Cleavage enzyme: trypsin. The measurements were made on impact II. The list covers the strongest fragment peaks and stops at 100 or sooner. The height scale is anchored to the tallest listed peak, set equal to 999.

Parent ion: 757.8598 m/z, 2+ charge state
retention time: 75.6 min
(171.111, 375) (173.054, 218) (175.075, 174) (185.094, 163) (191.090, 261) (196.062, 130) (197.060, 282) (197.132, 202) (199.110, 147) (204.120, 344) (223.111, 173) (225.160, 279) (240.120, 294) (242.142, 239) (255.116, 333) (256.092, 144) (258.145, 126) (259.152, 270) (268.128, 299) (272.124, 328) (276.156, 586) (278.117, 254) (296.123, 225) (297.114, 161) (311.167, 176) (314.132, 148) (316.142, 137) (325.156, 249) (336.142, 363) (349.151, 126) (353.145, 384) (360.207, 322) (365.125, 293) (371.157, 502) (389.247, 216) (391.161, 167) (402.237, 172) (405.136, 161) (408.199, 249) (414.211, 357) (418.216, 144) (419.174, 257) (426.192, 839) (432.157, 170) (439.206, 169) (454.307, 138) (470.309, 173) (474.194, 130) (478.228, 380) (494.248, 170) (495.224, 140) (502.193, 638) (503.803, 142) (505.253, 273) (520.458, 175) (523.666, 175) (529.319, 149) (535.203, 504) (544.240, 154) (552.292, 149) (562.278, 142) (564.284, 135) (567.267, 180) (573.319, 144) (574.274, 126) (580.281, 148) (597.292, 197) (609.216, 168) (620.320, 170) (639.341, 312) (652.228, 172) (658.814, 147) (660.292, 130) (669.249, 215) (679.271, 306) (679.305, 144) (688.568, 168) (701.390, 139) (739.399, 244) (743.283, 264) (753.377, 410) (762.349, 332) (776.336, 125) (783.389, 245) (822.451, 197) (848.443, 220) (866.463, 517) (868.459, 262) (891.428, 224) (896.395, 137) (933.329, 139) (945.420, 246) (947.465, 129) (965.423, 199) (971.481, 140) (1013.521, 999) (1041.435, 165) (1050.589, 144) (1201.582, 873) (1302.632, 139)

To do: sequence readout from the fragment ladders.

The precursor ion at m/z 757.8598 carries charge 2+, so its neutral mass is 1513.705 Da.

Stepping through the y ions from the C-terminus, beginning from water plus a proton (19.018):
y2 276.156: +257.138 = a gap (could be E + K, or R + T, in either order)
y3 389.247: +113.091 = L/I
y4 552.292: +163.045 = Y
y5 639.341: +87.049 = S
y6 753.377: +114.036 = N
y7 866.463: +113.086 = L/I
y8 1013.521: +147.058 = F
y10 1201.582: +188.061 = a gap (could be G + M, or S + T, in either order)
y11 1302.632: +101.050 = T
From the final y ion to the whole peptide (MH+): 212.08 = a gap (could be D + P, in either order)

The b ladder begins at 1.007 (a proton) and is read from the N-terminus:
b? 314.132: +313.125 = an unresolved gap
b? 371.157: +57.025 = G
b? 502.193: +131.036 = M
b? 762.349: +260.156 = a gap (could be F + L/I, in either order)

Putting the steps together: [212.08 Da]TGMFLNSYL[257.138 Da]. This is not a full sequence. Read L as L or I.

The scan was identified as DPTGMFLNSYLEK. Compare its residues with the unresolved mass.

212.08 Da is DP, whose residues add up to 212.080.
257.138 Da is EK, whose residues add up to 257.138.
Total: 1513.712 Da calculated, 1513.705 Da from the precursor.

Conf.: 0.99
Fragment matches:
- 1013.52: y8
- 1201.58: y10
- 502.19: b5
- 276.16: y2
- 866.46: y7
- 371.16: b4
- 753.38: y6
- 353.15: b4-H2O
- 478.23: internal-LNSY
- 762.35: b7
- 639.34: y5
- 945.42: b9-H2O
- 296.12: b3-H2O
- 848.44: y7-H2O
- 389.25: y3
- 185.09: a2
- 552.29: y4
- 314.13: b3
- 1302.63: y11
- 564.28: y9-NH3²⁺
- 258.15: y2-H2O